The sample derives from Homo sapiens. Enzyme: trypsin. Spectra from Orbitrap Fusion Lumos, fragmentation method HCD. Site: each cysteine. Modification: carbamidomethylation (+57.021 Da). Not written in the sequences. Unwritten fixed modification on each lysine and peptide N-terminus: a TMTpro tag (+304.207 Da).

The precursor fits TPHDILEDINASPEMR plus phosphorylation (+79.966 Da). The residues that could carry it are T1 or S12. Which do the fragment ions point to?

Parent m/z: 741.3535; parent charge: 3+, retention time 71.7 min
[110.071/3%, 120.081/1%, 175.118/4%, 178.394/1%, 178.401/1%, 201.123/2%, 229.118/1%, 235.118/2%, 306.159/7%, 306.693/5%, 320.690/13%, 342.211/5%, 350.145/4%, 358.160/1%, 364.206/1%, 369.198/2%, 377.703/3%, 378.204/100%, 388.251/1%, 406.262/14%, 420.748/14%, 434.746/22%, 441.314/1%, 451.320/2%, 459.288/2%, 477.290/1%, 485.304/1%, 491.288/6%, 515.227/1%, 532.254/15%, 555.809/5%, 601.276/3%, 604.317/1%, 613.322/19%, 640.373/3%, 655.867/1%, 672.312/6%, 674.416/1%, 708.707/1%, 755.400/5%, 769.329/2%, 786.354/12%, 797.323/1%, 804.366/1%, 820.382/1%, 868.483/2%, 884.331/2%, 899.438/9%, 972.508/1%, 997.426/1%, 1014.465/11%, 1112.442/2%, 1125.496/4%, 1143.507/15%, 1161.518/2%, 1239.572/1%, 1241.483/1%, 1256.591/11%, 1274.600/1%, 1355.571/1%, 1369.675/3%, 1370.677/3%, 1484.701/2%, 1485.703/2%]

The modification is assigned to S12: TPHDILEDINAS(ph)PEMR. The ions b4++ at 378.204, b5++ at 434.746 and b8++ at 613.322 fit S12 and not T1.

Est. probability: 99%
Interpreted peaks:
mz,ion
175.118,y1+
306.159,y2+
532.254,y4+
884.331,y7+
1112.442,y9+
1241.483,y10+
406.262,b1+
640.373,b3+
320.690,b3++
755.400,b4+
378.204,b4++
868.483,b5+
434.746,b5++
491.288,b6++
555.809,b7++
613.322,b8++
515.227,y4-NH3+
601.276,y5-H3PO4+
672.312,y6-H3PO4+
786.354,y7-H3PO4+
899.438,y8-H3PO4+
1014.465,y9-H3PO4+
1143.507,y10-H3PO4+
1256.591,y11-H3PO4+
1369.675,y12-H3PO4+
1484.701,y13-H3PO4+
485.304,b2-H2O+
369.198,b4-H2O++
604.317,b8-H2O++
201.123,internal DI-CO
229.118,internal DI
235.118,internal PH
350.145,internal PHD
358.160,internal LED
110.071,Imm-H
1370.677,y12-H3PO4+ isotope
1485.703,y13-H3PO4+ isotope